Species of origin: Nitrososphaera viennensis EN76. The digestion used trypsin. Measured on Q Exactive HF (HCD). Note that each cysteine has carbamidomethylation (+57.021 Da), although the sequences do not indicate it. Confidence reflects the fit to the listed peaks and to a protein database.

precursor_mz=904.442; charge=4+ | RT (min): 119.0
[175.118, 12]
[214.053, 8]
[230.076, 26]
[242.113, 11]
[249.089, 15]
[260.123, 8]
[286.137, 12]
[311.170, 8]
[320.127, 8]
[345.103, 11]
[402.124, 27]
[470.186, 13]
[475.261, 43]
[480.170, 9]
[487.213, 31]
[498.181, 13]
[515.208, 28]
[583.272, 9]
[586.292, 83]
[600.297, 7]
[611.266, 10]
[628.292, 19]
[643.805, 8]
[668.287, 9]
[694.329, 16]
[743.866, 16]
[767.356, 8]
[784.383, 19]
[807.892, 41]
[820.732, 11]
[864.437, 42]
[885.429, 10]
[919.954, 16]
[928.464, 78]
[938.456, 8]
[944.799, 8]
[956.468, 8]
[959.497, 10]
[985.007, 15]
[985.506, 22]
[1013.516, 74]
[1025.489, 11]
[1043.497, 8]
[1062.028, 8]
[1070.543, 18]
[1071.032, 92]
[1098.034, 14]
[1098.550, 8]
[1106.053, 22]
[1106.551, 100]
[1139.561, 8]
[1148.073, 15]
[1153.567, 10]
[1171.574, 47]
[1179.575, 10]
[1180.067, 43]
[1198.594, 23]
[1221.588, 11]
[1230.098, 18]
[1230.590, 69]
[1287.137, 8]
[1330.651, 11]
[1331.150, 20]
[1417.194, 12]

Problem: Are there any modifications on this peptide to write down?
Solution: Yes. Modification(s): oxidation on M14.

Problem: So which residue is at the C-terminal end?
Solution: The residue is arginine (R).

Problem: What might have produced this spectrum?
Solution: NDDGLLGVTASITM[+15.9949]ANGIQLQVTDPDRNVDTAQR
Probability: 99%
Also possible: none in contention

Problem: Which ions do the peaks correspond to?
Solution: 175.118 is y1; 230.076 is b2; 242.113 is int TAS-H2O; 249.089 is int TM[+15.9949]; 260.123 is int TAS; 286.137 is int DGL; 320.127 is int TM[+15.9949]A; 345.103 is b3; 402.124 is b4; 475.261 is y4; 487.213 is a5; 498.181 is b5-NH3; 515.208 is b5; 586.292 is y10^2; 600.297 is a6; 611.266 is b6-NH3; 628.292 is b6; 643.805 is y11^2; 668.287 is b7-NH3; 694.329 is y12^2; 743.866 is y13^2; 767.356 is b8-NH3; 784.383 is b8; 807.892 is y14^2; 864.437 is y15^2; 885.429 is b9; 919.954 is y16-NH3^2; 928.464 is y16^2; 938.456 is b10-H2O; 956.468 is b10; 959.497 is y8; 985.007 is y17^2; 985.506 is y17^2+i; 1013.516 is y18^2; 1025.489 is b11-H2O; 1043.497 is b11; 1062.028 is y19-NH3^2; 1070.543 is y19^2; 1106.053 is y20^2; 1139.561 is b12-NH3; 1153.567 is y10-H2O; 1171.574 is y10; 1179.575 is y21^2; 1221.588 is y22-NH3^2; 1230.098 is y22^2

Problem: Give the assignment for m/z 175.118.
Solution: The peak at m/z 175.118 is y1: the last residue (R), charge 1+.

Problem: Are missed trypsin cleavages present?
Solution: 1: after R27.

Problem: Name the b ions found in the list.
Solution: b2, b3, b4, b5, b6, b8, b9, b10 and b11.